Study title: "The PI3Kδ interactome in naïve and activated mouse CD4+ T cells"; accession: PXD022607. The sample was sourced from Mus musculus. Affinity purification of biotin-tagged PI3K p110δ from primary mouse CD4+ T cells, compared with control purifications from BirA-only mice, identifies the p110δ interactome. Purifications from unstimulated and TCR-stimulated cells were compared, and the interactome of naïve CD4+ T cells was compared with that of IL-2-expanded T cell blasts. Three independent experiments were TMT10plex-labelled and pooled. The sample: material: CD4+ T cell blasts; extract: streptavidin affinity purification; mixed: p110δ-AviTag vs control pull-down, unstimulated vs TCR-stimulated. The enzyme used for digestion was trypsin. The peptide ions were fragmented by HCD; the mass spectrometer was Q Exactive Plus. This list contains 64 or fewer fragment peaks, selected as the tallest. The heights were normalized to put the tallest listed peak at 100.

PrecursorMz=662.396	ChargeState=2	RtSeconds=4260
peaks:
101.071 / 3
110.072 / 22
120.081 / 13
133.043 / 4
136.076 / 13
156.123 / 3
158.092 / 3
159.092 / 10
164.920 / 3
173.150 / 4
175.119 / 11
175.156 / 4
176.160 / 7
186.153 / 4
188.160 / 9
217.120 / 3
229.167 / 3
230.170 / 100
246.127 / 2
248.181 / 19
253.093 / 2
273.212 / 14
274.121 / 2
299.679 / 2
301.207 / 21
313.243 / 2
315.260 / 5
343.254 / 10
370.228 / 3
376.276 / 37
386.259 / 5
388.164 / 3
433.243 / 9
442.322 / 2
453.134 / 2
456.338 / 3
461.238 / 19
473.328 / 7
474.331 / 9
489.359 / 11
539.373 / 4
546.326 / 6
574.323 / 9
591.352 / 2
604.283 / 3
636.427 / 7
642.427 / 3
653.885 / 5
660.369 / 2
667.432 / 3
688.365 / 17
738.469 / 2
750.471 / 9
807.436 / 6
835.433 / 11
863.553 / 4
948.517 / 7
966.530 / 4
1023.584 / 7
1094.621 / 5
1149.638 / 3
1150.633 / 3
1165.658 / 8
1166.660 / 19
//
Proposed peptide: [TMT6plex]-AC[Carbamidomethyl]LNFLK[TMT6plex]
Estimated probability: 99%
Matched intensity: 58%
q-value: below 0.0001
From protein: Peptidyl-prolyl cis-trans isomerase-like 4 (Ppil4, Q9CXG3)
Species: Mus musculus
Measured neutral mass: 1322.777 Da
Order not fixed by the main ion series: none
Marked peaks:
* 120.081 = imm(F)
* 133.043 = imm(C(cam))
* 230.170 = tag ion
* 273.212 = a1+
* 301.207 = b1+
* 376.276 = y1+
* 388.164 = int. C[Carbamidomethyl]LN
* 433.243 = a2+
* 461.238 = b2+
* 489.359 = y2+
* 546.326 = a3+
* 574.323 = b3+
* 636.427 = y3+
* 653.885 = parent-NH3++
* 660.369 = a4+
* 688.365 = b4+
* 750.471 = y4+
* 807.436 = a5+
* 835.433 = b5+
* 863.553 = y5+
* 948.517 = b6+
* 1023.584 = y6+